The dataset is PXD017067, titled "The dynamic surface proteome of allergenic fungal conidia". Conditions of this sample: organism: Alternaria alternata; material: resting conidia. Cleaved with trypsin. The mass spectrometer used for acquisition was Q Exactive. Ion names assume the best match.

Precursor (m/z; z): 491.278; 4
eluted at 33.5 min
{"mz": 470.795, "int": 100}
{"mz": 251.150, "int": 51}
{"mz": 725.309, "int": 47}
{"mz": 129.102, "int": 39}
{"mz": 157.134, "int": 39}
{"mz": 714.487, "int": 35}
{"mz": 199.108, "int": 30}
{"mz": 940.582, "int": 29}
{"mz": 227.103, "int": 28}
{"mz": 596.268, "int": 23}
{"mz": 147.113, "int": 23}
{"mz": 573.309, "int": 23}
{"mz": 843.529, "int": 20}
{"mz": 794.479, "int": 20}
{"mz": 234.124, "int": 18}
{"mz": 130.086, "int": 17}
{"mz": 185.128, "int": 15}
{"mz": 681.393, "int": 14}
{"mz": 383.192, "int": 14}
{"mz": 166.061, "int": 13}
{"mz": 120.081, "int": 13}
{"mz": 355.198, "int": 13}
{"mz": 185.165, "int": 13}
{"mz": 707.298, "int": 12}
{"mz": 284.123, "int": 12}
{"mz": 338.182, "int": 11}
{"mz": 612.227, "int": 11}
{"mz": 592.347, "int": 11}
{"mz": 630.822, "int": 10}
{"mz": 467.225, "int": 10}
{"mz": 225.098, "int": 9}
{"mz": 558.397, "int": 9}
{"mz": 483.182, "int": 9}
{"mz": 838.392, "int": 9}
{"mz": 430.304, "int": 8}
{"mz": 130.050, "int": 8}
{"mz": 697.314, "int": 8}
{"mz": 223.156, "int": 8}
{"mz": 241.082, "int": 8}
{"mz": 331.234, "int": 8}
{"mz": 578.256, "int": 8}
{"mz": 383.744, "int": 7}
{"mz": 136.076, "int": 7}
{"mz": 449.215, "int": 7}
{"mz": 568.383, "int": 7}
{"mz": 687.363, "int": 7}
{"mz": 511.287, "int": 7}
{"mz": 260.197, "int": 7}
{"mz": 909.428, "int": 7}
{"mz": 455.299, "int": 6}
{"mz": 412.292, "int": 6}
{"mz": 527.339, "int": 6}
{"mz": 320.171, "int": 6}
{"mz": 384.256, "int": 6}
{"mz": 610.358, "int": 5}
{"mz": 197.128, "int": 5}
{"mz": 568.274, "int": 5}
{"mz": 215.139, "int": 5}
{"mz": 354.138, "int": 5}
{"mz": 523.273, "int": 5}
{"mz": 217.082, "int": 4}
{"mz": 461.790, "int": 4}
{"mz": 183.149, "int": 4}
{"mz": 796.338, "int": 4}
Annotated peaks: 470.795 (y(9)^2+) | 251.150 (b(2)) | 725.309 (b(6)) | 129.102 (y(1)-H2O) | 157.134 (int(LA-CO)) | 714.487 (y(7)) | 199.108 (int(PE-CO)) | 940.582 (y(9)) | 227.103 (int(PE)) | 596.268 (b(5)) | 147.113 (y(1)) | 843.529 (y(8)) | 130.086 (y(1)-NH3) | 185.128 (int(LA)) | 383.192 (int(PEGV)) | 707.298 (b(6)-H2O) | 284.123 (int(PEG)) | 338.182 (b(3)) | 467.225 (b(4)) | 225.098 (int(HS)) | 558.397 (y(5)) | 483.182 (int(HSEE)) | 838.392 (b(7)) | 430.304 (y(4)) | 697.314 (a(6)) | 223.156 (a(2)) | 331.234 (y(3)) | 578.256 (b(5)-H2O) | 449.215 (b(4)-H2O) | 511.287 (int(PEGVK)) | 260.197 (y(2)) | 909.428 (b(8)) | 412.292 (y(4)-H2O) | 527.339 (y(10)^2+) | 320.171 (b(3)-H2O) | 610.358 (int(PEGVKV)) | 568.274 (a(5)) | 354.138 (int(HSE)) | 217.082 (int(SE)) | 461.790 (y(9)-H2O^2+)
Possible peptides: {"IHSEEELAIPEGVKVAIK": 0.99}
Modified residues: none
Molecular formula: C88H148N22O28
Theoretical neutral mass: 1961.0833 Da
Matched intensity: 75%
Bond coverage: 15 of 17
Observed mass: 1961.083 Da